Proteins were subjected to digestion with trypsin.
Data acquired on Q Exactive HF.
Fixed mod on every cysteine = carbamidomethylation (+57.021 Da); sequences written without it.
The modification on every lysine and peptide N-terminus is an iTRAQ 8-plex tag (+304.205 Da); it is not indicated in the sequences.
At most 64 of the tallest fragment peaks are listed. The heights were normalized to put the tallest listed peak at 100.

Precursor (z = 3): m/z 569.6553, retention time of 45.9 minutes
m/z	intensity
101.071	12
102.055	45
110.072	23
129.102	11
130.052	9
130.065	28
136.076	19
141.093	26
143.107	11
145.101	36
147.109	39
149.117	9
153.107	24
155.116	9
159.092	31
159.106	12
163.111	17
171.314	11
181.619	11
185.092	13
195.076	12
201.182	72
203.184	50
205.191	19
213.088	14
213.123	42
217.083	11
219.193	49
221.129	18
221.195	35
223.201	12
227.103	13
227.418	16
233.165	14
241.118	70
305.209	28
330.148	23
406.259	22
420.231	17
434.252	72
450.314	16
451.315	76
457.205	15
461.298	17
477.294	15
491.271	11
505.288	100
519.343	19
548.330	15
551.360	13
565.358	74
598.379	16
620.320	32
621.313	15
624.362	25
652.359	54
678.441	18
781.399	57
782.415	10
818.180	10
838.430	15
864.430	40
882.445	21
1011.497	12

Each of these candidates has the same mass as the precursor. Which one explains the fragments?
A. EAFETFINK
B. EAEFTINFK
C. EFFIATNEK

(A)

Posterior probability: 99%
Annotation:
imm E 102.055
cleaved tag 305.209
a1 406.259
b1 434.252
y1 451.315
a2 477.294
b2 505.288
y2-NH3 548.330
y2 565.358
a3 624.362
b3 652.359
y3 678.441
b4 781.399
b5-H2O 864.430
b5 882.445
b6-H2O 1011.497